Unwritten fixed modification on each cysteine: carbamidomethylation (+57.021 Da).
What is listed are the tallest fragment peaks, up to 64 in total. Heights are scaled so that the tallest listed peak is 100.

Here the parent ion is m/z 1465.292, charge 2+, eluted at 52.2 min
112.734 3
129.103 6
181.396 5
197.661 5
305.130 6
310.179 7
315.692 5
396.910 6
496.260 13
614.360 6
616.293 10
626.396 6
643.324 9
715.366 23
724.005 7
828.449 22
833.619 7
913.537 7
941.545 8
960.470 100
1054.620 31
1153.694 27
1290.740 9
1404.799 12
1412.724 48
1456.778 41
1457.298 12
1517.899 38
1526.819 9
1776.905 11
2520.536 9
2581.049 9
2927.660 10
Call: VSEGKDVLLLVHNLPQNLPGYFWYK
Confidence in the match: 99%
Lower-ranked matches: n/a
Formula: C140H209N33O36; Source protein: Pregnancy-specific beta-1-glycoprotein 9 (PSG9, Q00887); Residues: 45-69; Observed mass: 2928.569 Da
Annotated peaks: 129.103 (y1-H2O), 310.179 (y2), 496.260 (y3), 616.293 (b6), 643.324 (y4), 715.366 (b7), 828.449 (b8), 913.537 (a9), 941.545 (b9), 960.470 (y7), 1054.620 (b10), 1153.694 (b11), 1290.740 (b12), 1404.799 (b13), 1412.724 (y11), 1456.778 (precursor-NH3(2+)), 1517.899 (b14), 1776.905 (y14)

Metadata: This one is from Homo sapiens. The enzyme used for digestion was trypsin. Peptides were fragmented with HCD.